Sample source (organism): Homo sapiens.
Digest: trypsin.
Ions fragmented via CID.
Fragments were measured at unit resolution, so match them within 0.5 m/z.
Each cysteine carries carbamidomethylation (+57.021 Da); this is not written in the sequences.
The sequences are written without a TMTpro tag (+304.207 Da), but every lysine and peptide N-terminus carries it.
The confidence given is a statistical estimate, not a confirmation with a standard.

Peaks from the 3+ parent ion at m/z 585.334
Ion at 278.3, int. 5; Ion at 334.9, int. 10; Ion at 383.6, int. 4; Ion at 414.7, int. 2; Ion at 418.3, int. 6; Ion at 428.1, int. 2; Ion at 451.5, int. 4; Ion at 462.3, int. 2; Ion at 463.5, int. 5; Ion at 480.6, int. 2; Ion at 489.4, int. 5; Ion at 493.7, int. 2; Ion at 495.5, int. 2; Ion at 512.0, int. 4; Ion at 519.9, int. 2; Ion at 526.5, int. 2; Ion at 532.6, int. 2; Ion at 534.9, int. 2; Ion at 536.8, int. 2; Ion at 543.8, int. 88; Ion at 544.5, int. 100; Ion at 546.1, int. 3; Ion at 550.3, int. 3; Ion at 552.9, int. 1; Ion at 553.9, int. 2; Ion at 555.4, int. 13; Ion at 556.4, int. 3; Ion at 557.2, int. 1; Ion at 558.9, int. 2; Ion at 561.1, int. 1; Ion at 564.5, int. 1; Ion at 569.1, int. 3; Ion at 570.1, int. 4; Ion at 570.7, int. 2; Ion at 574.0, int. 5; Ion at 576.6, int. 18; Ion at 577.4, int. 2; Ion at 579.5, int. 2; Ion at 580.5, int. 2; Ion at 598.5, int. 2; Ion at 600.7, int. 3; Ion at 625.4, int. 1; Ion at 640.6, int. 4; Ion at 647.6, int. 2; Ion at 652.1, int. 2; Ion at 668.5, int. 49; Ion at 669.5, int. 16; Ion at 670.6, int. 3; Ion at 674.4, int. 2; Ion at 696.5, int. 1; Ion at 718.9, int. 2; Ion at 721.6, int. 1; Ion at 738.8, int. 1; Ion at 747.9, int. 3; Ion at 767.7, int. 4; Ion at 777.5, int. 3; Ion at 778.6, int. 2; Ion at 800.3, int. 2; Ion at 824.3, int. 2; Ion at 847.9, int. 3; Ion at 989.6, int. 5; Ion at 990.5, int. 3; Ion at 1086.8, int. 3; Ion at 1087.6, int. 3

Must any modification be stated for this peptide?
None.

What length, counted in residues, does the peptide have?
Its length is 13 residues.

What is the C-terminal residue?
Residue: arginine (R).

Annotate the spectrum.
777.5: y7, 989.6: y9 +PD, 1086.8: y10 +P, 543.8: y10 2+, 600.7: y11 2+ +L, 418.3: b1 +L, 555.4: b2 +H, 278.3: b2 2+, 668.5: b3 +L, 334.9: b3 2+, 489.4: b6 2+ +PPD, 546.1: b7 2+ +L, 640.6: a3, 556.4: b2 M+1, 669.5: b3 M+1, 990.5: y9 M+1

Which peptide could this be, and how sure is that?
LHLPPDLSDTVSR
Confidence in the match: 99%

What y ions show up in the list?
y7, y9, y10 and y11.

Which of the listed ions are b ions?
b1, b2, b3, b6 and b7.